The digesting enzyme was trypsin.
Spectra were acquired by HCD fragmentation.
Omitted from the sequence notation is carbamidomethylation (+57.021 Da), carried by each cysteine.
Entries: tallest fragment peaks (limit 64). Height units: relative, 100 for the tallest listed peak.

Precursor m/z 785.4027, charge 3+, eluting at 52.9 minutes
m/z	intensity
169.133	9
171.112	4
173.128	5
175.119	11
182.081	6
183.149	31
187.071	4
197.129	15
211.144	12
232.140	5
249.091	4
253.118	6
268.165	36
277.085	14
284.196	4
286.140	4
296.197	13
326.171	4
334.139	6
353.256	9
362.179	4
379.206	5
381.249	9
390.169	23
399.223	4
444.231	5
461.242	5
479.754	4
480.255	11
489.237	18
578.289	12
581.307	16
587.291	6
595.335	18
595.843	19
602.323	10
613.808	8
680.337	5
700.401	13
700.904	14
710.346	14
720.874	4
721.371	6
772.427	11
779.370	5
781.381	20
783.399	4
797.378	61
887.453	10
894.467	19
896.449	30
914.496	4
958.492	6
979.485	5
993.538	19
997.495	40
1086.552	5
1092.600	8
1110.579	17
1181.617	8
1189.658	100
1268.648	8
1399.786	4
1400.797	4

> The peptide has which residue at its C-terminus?
Arginine (R)

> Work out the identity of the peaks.
* 175.12 = y1
* 187.07 = DA internal
* 232.14 = y2
* 249.09 = a2
* 277.09 = b2
* 284.20 = LK(ac) internal
* 286.14 = K(ac)D internal
* 326.17 = b3-CH4SO
* 362.18 = a3
* 379.21 = y3
* 390.17 = b3
* 399.22 = LK(ac)D internal
* 444.23 = b7++
* 461.24 = a4
* 479.75 = b8++
* 480.26 = y4
* 489.24 = b4
* 578.29 = b10-H2O++
* 581.31 = y5
* 587.29 = b10++
* 602.32 = b5
* 613.81 = b11-H2O++
* 710.35 = y6
* 720.87 = b13-H2O++
* 721.37 = b13-NH3++
* 772.43 = b6
* 779.37 = y7-H2O
* 797.38 = y7
* 887.45 = b7
* 896.45 = y8
* 958.49 = b8
* 979.49 = y9-H2O
* 997.50 = y9
* 1086.55 = b9
* 1110.58 = y10
* 1181.62 = y11
* 1268.65 = y12

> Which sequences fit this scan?
M(ox)ELVLK(ac)DAQSALTVSETTFGR, probability 99%